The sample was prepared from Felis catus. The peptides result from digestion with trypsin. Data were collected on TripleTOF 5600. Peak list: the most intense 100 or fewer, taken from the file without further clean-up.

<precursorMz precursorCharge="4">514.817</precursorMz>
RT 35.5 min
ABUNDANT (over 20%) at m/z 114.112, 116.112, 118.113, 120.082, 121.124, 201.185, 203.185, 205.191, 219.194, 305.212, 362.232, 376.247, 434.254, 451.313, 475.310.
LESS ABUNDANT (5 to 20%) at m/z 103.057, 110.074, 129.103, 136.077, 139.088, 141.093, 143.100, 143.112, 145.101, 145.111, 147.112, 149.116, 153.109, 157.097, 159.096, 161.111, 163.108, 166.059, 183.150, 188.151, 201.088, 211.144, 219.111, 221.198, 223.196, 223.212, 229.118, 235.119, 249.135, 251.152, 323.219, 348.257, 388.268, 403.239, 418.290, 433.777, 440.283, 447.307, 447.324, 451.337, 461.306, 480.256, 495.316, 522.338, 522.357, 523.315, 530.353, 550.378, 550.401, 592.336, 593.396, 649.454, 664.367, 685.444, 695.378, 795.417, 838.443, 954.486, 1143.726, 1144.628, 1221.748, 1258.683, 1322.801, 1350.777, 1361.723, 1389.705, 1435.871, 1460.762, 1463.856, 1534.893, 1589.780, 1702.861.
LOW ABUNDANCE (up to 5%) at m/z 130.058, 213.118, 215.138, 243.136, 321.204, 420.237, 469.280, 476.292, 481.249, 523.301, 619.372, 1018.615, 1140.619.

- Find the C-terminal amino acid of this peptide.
  The residue is lysine (K).

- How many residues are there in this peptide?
  13 residues.

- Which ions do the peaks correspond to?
  114.11 -> tag reporter; 118.11 -> tag reporter; 116.11 -> tag reporter; 451.31 -> y1; 376.25 -> b1; 305.21 -> whole tag; 1350.78 -> b9; 440.28 -> y9³⁺; 522.36 -> y2; 523.32 -> b2; 495.32 -> a2; 1435.87 -> a10; 1463.86 -> b10; 593.40 -> y3; 592.34 -> b3-H2O; 1534.89 -> b11; 348.26 -> a1

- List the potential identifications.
  (+304.21)-AFSQFVRPLIAAK(+304.21), 99%

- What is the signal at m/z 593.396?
  Ion y3 is the peak at m/z 593.396: the last 3 residues (AAK), charge 1+.

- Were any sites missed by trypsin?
  The peptide contains none.